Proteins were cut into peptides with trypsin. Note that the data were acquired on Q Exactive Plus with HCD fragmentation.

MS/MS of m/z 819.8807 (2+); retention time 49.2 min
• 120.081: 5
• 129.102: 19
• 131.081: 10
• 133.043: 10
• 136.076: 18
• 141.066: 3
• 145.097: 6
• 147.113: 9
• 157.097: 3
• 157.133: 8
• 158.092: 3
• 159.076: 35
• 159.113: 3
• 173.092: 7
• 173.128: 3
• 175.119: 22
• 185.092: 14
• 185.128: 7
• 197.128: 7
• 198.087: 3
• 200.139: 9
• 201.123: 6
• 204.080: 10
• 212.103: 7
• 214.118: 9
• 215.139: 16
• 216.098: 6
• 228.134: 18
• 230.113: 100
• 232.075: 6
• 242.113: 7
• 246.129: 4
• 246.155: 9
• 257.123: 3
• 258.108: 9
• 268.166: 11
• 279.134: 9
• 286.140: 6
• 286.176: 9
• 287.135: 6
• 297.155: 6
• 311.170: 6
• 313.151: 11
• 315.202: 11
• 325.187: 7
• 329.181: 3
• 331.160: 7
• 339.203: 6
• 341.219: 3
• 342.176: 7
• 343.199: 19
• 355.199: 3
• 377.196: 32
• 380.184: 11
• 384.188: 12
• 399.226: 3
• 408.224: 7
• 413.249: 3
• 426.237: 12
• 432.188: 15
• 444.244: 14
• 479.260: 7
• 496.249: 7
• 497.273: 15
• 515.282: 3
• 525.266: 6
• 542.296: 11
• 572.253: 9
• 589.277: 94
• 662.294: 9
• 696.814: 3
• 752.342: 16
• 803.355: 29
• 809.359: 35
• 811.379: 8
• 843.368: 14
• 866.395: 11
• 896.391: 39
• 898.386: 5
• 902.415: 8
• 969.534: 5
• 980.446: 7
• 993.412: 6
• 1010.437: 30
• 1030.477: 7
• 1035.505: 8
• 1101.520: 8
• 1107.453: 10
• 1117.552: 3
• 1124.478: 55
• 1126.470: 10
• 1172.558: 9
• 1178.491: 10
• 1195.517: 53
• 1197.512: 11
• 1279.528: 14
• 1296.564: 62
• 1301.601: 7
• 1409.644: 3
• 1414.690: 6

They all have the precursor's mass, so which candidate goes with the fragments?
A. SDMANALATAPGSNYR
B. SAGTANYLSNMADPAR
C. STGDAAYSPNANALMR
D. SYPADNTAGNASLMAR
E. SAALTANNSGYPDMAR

Candidate E.

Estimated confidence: 0.99
Assignments:
- a2, 131.081
- immonium Y, 136.076
- b2-H2O, 141.066
- int(TA-CO), 145.097
- int(AL-CO), 157.133
- y1-NH3, 158.092
- b2, 159.076
- int(TA), 173.092
- y1, 175.119
- int(AL), 185.128
- int(LT-H2O), 197.128
- b3-H2O, 212.103
- int(LT), 215.139
- b3, 230.113
- y2, 246.155
- int(ALT-H2O), 268.166
- int(ALT), 286.176
- int(TAN), 287.135
- a4, 315.202
- b4-H2O, 325.187
- b4, 343.199
- y3, 377.196
- b5-H2O, 426.237
- b5, 444.244
- b6-H2O, 497.273
- b6, 515.282
- y5-NH3, 572.253
- y5, 589.277
- y13-NH3^2, 696.814
- y6, 752.342
- y7, 809.359
- y8, 896.391
- y9-NH3, 993.412
- y9, 1010.437
- y10-NH3, 1107.453
- y10, 1124.478
- y11-NH3, 1178.491
- y11, 1195.517
- y12-NH3, 1279.528
- y12, 1296.564
- y13, 1409.644